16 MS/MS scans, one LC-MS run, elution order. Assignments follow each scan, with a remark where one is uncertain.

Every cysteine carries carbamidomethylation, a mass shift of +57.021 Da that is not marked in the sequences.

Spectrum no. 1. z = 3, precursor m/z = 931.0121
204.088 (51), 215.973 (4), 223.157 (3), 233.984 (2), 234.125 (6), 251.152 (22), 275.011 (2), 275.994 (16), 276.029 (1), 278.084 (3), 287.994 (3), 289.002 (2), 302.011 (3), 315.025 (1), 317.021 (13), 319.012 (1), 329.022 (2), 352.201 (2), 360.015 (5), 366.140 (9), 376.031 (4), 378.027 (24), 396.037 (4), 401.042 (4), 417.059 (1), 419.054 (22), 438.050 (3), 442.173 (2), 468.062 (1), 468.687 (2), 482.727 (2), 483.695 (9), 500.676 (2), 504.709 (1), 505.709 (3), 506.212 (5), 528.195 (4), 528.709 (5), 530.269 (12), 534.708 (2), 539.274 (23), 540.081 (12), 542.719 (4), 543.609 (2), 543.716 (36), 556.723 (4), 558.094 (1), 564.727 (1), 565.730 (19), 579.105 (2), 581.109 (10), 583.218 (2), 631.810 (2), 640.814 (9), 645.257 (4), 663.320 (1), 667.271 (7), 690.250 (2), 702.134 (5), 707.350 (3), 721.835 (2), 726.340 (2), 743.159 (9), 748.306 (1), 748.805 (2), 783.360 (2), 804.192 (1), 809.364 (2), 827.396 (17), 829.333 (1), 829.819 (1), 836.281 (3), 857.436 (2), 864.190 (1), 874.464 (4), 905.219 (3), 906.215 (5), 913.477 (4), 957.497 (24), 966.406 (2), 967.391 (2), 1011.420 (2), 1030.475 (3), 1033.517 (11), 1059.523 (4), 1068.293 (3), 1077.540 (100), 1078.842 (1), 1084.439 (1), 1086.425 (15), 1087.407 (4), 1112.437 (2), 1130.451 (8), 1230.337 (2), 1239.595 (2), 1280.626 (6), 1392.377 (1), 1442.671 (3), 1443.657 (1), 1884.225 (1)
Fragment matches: -
Best hit: no confident match

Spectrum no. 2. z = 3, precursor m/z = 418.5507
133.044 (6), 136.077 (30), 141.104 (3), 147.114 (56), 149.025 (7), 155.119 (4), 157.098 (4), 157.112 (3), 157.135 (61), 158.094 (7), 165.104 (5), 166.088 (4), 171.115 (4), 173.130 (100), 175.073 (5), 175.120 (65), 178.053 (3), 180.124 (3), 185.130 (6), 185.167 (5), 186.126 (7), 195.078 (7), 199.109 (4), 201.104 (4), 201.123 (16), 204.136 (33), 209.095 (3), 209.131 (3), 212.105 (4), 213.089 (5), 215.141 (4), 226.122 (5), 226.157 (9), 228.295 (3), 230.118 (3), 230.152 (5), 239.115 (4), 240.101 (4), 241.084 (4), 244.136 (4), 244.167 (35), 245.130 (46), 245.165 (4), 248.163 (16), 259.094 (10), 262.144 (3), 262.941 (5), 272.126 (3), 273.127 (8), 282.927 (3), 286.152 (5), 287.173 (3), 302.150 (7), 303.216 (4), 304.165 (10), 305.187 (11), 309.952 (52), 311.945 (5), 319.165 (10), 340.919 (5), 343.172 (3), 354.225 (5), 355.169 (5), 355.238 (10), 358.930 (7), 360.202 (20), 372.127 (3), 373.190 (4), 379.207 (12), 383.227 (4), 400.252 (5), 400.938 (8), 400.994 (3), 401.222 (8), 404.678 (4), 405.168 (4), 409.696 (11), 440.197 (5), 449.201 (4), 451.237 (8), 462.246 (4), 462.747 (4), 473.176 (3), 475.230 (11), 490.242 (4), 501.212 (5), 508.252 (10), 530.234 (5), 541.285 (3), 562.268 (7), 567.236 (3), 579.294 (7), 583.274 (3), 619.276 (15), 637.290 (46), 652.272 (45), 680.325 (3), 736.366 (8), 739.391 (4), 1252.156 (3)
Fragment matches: -
Best hit: unidentified

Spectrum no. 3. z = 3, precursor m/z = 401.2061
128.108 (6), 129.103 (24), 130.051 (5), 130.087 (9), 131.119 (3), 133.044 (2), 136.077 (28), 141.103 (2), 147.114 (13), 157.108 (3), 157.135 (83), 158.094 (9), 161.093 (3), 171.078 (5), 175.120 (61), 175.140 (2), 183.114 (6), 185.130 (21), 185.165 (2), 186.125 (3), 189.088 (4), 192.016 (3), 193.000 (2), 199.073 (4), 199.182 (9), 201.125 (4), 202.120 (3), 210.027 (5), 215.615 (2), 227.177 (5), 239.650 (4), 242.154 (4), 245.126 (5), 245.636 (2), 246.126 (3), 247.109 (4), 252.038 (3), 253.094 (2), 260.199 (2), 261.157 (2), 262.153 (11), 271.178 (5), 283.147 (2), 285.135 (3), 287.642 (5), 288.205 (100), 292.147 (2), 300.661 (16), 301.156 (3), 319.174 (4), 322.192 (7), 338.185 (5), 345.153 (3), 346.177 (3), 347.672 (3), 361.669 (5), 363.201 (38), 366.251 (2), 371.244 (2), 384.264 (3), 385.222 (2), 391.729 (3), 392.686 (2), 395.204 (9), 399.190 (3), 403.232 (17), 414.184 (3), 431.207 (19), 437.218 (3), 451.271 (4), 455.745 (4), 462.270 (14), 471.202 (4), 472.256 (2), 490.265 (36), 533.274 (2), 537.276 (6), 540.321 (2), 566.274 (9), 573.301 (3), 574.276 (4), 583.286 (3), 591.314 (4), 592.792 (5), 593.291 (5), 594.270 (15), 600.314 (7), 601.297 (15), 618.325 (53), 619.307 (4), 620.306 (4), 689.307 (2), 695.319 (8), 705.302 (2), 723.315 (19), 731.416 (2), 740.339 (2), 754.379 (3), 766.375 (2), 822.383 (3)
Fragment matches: 175.12 y1, 262.15 y2, 363.20 y3, 462.27 y4, 591.31 y5, 754.38 y6, 455.75 y7++, 537.28 y8++, 740.34 b5, 157.11 y1-H2O, 158.09 y1-NH3, 245.13 y2-NH3, 346.18 y3-NH3, 573.30 y5-H2O, 431.21 b3-NH3, 215.62 b3-H2O++, 593.29 b4-H2O, 594.27 b4-NH3, 723.32 b5-NH3, 361.67 b5-H2O++, 822.38 b6-NH3, 395.20 parent-H2O+++, 136.08 imm(Y)
Best hit: QYRYEVTSR [99%]
Modified residues: none; Backbone bonds with an ion: 8 of 8; Order not shown by the fragments: none

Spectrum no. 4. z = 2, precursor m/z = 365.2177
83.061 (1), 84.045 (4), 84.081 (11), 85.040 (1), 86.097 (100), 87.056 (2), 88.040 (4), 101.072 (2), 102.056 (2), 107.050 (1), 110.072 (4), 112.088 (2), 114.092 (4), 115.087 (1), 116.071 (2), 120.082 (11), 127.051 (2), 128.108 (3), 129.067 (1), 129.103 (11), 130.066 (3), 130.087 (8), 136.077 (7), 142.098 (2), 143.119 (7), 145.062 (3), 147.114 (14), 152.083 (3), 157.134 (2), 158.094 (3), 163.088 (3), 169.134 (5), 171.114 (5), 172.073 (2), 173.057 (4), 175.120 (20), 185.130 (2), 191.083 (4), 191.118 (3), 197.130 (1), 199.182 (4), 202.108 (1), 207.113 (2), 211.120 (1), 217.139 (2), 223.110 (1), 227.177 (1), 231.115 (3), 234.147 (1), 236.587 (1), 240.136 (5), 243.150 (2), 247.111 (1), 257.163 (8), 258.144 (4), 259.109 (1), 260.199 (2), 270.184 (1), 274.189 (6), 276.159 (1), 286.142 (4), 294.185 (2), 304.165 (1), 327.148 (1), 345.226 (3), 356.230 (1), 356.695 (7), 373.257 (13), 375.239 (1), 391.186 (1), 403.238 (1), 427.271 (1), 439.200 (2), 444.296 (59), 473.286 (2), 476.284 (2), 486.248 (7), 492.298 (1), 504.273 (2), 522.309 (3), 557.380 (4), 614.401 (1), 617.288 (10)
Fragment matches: 175.12 y1, 274.19 y2, 373.26 y3, 444.30 y4, 557.38 y5, 614.40 y6, 173.06 b2, 286.14 b3, 158.09 y1-NH3, 257.16 y2-NH3, 356.23 y3-NH3, 427.27 y4-NH3, 88.04 a1, 145.06 a2, 258.14 a3, 143.12 internal GI-CO, 157.13 internal IA-CO, 171.11 internal GI, 185.13 internal IA, 270.18 internal AVV, 86.10 imm(L/I), 112.09 imm(R-NH3)
Best hit: DGIAVVR [95%]
Modified residues: none; Backbone bonds with an ion: 6 of 6; Order not shown by the fragments: none

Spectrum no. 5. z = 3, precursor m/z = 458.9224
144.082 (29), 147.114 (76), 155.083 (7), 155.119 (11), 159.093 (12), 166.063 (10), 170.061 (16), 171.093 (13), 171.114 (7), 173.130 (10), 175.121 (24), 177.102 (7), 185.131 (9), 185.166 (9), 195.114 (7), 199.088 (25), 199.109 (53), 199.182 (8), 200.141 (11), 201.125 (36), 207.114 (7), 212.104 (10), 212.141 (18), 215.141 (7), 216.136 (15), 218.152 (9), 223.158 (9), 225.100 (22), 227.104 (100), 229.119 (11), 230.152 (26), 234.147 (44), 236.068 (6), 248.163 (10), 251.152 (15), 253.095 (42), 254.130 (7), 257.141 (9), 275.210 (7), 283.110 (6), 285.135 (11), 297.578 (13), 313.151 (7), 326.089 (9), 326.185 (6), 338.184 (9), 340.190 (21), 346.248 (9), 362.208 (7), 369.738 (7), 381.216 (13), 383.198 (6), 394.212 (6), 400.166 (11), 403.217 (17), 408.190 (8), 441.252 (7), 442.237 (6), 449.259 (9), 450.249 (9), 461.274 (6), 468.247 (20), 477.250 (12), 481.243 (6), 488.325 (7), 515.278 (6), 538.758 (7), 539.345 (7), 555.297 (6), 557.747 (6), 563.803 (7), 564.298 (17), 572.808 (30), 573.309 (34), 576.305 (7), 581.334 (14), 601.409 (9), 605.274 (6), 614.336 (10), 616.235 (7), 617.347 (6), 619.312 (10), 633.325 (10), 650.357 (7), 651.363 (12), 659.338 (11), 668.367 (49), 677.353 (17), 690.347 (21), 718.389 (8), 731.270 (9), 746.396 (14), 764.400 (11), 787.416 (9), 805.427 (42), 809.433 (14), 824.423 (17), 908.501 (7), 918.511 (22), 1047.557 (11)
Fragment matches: -
Best hit: unidentified

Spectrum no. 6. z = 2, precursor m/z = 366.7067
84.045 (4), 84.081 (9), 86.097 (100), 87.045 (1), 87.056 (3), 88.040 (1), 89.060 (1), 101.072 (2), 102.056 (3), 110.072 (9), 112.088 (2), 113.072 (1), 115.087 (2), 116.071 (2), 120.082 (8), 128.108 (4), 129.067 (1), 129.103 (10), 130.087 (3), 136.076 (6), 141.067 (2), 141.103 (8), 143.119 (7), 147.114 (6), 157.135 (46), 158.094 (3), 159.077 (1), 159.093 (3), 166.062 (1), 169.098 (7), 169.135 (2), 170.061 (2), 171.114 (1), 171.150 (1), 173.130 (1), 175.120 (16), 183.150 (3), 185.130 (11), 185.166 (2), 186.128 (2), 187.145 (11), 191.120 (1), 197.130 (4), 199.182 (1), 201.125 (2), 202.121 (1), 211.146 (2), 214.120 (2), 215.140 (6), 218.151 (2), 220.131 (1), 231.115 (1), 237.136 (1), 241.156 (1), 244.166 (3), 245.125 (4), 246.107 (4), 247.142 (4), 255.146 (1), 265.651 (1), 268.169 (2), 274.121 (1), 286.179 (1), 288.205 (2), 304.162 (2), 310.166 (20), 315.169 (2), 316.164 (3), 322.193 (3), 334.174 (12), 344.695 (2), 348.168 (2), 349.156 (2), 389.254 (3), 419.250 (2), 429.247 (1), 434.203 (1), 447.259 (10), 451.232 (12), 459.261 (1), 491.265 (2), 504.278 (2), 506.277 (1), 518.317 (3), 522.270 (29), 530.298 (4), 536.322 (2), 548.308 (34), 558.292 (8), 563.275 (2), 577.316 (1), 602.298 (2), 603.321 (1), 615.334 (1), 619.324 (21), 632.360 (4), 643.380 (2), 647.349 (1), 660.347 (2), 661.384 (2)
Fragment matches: -
Best hit: none found

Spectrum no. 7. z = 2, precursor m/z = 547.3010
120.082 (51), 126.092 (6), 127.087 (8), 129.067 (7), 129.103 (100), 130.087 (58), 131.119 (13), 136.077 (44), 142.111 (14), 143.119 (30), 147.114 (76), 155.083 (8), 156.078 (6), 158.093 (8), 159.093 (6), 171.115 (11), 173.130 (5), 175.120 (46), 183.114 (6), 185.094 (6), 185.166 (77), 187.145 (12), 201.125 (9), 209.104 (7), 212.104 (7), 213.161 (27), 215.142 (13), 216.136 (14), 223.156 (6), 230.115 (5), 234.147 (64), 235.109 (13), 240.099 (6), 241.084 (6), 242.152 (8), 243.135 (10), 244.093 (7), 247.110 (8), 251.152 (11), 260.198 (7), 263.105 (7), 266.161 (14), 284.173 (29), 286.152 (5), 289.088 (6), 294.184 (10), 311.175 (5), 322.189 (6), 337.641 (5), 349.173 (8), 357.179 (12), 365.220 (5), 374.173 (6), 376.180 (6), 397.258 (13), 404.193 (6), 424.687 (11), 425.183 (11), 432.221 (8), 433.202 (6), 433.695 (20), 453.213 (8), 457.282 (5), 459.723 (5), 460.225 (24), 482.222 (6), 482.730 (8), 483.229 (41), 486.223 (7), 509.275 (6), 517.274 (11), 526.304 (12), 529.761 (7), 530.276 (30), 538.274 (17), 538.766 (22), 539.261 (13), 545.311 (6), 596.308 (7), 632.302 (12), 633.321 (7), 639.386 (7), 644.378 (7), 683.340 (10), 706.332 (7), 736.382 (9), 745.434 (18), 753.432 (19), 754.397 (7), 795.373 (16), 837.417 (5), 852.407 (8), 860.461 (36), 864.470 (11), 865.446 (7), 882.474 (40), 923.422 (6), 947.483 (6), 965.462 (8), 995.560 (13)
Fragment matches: -
Best hit: unassigned

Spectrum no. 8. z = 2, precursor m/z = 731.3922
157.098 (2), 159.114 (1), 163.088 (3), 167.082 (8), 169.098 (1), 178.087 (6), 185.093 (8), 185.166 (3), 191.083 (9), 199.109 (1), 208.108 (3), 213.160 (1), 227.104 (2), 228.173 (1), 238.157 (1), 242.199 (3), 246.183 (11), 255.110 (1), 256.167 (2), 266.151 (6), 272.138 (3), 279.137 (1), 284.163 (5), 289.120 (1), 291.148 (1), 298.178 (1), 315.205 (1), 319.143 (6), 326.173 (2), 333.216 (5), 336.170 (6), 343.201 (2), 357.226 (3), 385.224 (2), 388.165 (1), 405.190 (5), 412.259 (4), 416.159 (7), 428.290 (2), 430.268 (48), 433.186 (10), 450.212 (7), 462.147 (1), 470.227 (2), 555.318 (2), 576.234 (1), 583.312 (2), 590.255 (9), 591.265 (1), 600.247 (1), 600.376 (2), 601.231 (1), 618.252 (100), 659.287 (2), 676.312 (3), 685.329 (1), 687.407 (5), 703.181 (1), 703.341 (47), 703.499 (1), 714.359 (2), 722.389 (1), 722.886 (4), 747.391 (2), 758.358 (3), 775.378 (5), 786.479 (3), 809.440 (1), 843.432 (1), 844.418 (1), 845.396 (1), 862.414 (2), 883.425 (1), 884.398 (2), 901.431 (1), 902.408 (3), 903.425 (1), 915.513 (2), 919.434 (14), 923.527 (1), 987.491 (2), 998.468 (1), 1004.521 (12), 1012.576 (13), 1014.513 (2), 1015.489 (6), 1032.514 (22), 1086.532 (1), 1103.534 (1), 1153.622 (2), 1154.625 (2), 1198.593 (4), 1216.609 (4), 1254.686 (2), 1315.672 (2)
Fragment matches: -
Best hit: no confident match

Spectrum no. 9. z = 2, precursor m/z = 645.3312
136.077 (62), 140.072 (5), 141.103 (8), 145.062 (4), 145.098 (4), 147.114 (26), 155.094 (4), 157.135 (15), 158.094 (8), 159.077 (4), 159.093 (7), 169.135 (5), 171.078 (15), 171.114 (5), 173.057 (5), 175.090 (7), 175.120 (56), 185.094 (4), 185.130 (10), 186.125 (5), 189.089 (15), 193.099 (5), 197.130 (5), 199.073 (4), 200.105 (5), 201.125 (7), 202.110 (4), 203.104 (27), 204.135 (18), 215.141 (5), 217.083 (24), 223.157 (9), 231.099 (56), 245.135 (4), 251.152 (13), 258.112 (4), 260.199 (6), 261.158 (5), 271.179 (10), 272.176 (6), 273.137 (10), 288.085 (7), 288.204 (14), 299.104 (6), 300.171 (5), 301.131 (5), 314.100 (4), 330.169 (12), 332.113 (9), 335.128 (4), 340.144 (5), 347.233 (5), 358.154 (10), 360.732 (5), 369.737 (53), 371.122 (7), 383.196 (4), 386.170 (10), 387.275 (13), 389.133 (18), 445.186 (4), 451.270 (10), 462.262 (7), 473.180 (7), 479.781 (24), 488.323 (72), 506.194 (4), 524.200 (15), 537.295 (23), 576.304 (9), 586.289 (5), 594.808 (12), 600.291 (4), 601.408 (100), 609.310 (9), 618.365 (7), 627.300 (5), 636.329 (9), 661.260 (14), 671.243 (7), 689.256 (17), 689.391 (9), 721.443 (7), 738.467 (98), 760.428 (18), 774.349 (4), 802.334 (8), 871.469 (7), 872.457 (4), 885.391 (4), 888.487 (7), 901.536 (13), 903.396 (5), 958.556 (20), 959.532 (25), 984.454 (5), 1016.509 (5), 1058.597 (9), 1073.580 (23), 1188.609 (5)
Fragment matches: -
Best hit: not identified

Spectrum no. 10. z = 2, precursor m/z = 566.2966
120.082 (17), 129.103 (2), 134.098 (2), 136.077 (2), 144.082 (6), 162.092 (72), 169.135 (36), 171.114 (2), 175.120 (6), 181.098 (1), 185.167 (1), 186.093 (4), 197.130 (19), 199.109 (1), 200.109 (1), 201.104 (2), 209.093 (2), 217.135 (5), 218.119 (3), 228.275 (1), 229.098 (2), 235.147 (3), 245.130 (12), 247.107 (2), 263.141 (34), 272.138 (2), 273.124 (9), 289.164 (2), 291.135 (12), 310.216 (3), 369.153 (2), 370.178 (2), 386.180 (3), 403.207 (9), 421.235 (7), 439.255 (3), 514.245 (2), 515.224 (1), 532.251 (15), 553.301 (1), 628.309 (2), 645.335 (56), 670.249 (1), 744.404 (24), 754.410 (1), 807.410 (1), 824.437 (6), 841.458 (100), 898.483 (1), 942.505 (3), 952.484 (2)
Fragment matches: 175.12 y1, 289.16 y3, 403.21 y4, 532.25 y5, 645.34 y6, 245.13 b2, 272.14 y3-NH3, 386.18 y4-NH3, 514.25 y5-H2O, 515.22 y5-NH3, 628.31 y6-NH3, 217.14 a2
Best hit: MLELLENGGR [95%]
Modified residues: none; Backbone bonds with an ion: 6 of 9; Order not shown by the fragments: M1-L2, E3-L4

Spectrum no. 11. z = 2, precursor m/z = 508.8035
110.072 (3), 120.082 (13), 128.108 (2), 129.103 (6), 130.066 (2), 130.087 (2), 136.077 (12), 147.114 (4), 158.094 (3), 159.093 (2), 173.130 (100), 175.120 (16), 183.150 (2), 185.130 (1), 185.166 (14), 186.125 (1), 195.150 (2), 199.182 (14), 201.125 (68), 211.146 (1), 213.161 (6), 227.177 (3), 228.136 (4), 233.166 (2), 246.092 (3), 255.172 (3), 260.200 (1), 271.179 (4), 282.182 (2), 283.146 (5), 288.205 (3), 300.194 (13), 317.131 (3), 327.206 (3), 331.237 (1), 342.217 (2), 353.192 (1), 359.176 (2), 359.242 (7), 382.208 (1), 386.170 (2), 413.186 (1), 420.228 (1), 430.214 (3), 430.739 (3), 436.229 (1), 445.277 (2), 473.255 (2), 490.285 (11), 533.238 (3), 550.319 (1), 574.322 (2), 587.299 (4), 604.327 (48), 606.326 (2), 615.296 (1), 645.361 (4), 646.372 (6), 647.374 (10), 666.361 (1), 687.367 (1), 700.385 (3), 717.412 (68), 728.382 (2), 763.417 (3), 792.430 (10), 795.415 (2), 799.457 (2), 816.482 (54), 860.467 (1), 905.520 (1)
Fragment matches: 175.12 y1, 288.21 y2, 359.24 y3, 490.29 y4, 604.33 y5, 717.41 y6, 816.48 y7, 201.13 b2, 300.19 b3, 158.09 y1-NH3, 271.18 y2-NH3, 342.22 y3-NH3, 473.26 y4-NH3, 587.30 y5-NH3, 700.39 y6-NH3, 799.46 y7-NH3, 282.18 b3-H2O, 173.13 a2, 185.13 internal AL, 185.17 internal LV-CO, 213.16 internal LV, 228.14 internal LN, 246.09 internal NM, 317.13 internal NMA, 327.21 internal VLN, 359.18 internal LNM, 430.21 internal LNMA
Best hit: SLVLNMALR [99%]
Modified residues: none; Backbone bonds with an ion: 7 of 8; Order not shown by the fragments: S1-L2
Probably co-isolated: LIFAENAIK (2+, m/z 509.80): 147.11 y1, 227.18 b2, 260.20 y2, 331.24 y3, 445.28 y4, 574.32 y5, 645.36 y6, 792.43 y7, 905.52 y8

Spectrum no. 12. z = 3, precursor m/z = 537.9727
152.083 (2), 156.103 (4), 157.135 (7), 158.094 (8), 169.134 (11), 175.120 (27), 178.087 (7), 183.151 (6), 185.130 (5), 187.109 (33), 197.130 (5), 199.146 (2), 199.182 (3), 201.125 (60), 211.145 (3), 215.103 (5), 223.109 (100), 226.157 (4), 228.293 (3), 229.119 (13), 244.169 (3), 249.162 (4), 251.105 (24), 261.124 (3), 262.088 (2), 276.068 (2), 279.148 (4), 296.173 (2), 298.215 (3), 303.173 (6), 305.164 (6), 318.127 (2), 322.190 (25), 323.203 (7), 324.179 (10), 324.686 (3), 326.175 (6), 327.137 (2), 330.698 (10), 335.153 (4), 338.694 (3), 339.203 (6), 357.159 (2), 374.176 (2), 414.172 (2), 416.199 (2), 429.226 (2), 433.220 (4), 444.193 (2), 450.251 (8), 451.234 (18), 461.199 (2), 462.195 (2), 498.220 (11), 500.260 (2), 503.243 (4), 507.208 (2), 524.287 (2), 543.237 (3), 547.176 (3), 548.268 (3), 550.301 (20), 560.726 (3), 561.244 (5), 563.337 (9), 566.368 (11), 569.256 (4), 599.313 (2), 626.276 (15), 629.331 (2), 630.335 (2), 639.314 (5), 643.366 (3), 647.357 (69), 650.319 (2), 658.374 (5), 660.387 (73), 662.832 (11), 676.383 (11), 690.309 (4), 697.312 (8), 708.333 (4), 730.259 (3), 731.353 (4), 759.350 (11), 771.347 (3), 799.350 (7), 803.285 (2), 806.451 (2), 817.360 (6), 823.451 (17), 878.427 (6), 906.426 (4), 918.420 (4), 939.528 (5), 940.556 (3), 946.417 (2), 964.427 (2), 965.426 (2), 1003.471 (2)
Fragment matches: -
Best hit: none found

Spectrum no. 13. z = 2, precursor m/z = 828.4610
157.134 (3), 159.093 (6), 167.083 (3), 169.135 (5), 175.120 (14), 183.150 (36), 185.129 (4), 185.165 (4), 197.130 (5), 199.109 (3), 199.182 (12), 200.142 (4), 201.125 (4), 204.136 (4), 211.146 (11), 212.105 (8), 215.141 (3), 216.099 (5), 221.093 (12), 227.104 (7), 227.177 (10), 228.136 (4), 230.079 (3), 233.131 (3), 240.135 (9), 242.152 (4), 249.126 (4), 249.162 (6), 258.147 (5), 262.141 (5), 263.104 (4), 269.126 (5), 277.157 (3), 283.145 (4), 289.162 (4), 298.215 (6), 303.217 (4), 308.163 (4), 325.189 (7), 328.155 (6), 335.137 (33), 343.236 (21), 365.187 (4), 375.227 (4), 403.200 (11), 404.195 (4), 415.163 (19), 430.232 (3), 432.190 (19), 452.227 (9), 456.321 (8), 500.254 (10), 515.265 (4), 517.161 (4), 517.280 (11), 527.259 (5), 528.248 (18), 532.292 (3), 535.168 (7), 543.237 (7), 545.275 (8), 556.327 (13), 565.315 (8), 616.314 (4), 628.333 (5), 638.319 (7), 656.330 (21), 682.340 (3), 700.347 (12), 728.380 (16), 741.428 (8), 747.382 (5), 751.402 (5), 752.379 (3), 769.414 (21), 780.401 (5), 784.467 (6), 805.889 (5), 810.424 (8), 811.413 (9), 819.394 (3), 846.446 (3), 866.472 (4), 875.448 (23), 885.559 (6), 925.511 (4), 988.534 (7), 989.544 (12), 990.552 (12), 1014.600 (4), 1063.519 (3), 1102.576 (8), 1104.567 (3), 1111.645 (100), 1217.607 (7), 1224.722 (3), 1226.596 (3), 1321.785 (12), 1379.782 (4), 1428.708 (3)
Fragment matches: 343.24 y3, 456.32 y4, 1014.60 y9, 1111.65 y10, 556.33 y10++, 1224.72 y11, 1321.79 y12, 221.09 b2, 335.14 b3, 432.19 b4, 545.28 b5, 415.16 b4-NH3, 527.26 b5-H2O, 528.25 b5-NH3, 404.20 a4, 517.28 a5, 269.13 internal GNP, 325.19 internal NPI, 328.16 internal PET, 430.23 internal TSQL, 656.33 internal PETSQL
Best hit: YGNPIPETSQLLPVK [95%]
Modified residues: none; Backbone bonds with an ion: 7 of 14; Order not shown by the fragments: Y1-G2, E7-L11, P13-K15

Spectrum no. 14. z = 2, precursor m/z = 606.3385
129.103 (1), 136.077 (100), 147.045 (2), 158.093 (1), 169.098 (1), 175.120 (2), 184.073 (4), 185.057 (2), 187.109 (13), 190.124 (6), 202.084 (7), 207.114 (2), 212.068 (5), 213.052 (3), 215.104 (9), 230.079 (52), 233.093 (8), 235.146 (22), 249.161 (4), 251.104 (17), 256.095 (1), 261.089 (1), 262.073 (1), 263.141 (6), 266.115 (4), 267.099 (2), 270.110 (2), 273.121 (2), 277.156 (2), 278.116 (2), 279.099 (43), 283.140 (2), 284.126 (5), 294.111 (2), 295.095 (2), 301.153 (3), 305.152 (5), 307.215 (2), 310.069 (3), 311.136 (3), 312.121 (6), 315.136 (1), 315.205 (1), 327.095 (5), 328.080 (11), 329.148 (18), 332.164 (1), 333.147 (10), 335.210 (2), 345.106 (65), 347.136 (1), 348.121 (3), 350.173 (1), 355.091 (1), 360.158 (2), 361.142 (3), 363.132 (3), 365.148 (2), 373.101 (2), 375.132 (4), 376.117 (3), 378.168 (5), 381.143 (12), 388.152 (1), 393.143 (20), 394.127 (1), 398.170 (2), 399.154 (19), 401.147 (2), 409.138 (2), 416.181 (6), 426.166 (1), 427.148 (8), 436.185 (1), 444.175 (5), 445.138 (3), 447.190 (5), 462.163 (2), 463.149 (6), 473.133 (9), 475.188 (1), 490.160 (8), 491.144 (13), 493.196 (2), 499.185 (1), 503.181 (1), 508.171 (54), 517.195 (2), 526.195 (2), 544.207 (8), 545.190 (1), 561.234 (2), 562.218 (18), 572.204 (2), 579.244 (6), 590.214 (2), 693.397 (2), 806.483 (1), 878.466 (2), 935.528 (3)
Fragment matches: -
Best hit: unknown

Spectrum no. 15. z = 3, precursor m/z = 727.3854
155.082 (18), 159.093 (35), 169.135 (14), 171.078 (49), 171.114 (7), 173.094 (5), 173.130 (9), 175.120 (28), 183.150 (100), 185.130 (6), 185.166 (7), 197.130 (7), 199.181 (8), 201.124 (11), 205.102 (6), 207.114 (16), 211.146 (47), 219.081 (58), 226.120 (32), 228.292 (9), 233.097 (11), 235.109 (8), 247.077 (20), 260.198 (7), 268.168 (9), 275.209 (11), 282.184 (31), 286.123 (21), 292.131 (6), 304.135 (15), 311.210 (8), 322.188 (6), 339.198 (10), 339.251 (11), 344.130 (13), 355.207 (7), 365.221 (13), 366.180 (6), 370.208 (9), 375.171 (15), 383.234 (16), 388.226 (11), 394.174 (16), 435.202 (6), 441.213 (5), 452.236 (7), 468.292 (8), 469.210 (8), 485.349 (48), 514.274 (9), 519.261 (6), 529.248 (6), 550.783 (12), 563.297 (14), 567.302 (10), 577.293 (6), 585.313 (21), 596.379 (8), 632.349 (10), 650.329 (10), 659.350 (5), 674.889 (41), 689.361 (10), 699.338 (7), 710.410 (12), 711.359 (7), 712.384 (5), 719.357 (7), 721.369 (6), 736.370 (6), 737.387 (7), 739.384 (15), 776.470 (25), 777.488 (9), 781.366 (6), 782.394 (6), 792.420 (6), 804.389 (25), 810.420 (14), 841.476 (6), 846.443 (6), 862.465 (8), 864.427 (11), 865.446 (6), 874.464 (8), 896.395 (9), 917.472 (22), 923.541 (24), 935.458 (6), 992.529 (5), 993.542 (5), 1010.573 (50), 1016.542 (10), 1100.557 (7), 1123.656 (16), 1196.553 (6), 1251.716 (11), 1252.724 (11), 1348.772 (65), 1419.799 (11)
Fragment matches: -
Best hit: no confident match

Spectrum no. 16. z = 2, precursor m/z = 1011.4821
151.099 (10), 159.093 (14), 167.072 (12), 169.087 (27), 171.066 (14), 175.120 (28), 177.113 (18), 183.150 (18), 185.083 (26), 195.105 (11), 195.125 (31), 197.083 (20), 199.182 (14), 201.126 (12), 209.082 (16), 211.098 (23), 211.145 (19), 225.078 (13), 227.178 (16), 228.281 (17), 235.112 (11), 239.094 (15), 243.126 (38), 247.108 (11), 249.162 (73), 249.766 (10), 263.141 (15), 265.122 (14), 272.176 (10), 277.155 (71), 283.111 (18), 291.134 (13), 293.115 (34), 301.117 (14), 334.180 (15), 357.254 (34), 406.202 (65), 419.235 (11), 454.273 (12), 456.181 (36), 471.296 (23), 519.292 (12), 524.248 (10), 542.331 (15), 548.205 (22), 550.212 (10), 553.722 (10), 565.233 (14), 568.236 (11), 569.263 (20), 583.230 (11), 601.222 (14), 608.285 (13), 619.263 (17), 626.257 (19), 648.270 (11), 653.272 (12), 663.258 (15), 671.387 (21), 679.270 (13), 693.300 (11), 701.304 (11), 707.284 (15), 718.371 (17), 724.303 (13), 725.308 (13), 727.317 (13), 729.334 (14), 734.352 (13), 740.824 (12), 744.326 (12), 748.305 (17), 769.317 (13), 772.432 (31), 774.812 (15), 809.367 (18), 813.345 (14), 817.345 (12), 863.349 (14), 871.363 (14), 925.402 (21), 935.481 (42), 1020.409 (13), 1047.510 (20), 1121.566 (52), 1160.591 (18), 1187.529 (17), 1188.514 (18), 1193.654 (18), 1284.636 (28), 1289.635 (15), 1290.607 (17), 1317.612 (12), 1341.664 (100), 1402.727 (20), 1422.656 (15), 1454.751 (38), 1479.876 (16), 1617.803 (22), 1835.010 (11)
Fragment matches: -
Best hit: unassigned
Seems to contain ions of: LYEYLGYWYTEANPLK (2+, m/z 1012.00): 277.16 b2, 471.30 y4, 542.33 y5, 569.26 b4, 935.48 y8, 1121.57 y9, 1617.80 y13

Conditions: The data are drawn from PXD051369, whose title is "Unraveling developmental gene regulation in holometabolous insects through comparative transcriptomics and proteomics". The material is from Bombyx mori. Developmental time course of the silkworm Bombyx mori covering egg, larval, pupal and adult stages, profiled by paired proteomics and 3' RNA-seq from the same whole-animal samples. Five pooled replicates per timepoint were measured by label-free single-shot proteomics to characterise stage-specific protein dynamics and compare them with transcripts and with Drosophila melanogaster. Digestion enzyme: trypsin. Setup: Orbitrap Exploris 480, HCD.